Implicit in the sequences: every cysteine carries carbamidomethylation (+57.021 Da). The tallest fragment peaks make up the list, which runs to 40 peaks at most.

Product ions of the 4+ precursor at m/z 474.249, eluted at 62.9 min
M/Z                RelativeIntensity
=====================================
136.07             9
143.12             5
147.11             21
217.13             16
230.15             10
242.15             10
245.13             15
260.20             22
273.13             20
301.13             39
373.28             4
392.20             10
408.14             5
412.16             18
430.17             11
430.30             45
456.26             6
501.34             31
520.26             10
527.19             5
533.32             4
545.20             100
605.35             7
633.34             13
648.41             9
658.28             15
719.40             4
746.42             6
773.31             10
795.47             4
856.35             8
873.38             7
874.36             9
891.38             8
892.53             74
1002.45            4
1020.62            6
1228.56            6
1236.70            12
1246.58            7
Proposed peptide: HYEDLN[Deamidated]TKPFFAGLIK, 99%
Molecular formula: C90H132N20O25
Monoisotopic mass: 1892.9673 Da
Share of listed intensity explained: 90%
Bonds covered: 14 of 15
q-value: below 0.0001
Protein match: Nucleoside diphosphate kinase (SMACR_04392, A0A8S8ZKY4)
Species: Sordaria macrospora
Order not fixed by the main ion series: H1-Y2
Fragment ions:
- 545.20: b4
- 892.53: y8
- 430.30: y4
- 301.13: b2
- 501.34: y5
- 260.20: y2
- 147.11: y1
- 273.13: a2
- 412.16: b3-H2O
- 217.13: internal-PF-CO
- 245.13: internal-PF
- 658.28: b5
- 633.34: internal-PFFAGL
- 1236.70: y11
- 430.17: b3
- 392.20: internal-PFF
- 230.15: internal-TK
- 242.15: internal-AGL
- 773.31: b6
- 648.41: y6
- 874.36: b7
- 856.35: b7-H2O
- 1246.58: b10
- 1228.56: b10-H2O
- 1020.62: y9
- 527.19: b4-H2O
- 408.14: internal-YED
- 1002.45: b8
- 795.47: y7
- 373.28: y3

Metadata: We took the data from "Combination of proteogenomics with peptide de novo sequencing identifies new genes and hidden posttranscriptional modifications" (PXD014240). The origin of the sample is Sordaria macrospora. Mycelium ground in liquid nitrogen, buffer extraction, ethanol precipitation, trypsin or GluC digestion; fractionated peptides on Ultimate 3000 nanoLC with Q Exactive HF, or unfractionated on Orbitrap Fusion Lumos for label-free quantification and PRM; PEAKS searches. Recorded for this sample: strain: R19027 (wild type); genotype: wild type; genome: PRJNA391581; material: mycelium; time: 7 days; medium: BMM liquid medium; method: trypsin digestion, pH 8. enzyme=trypsin.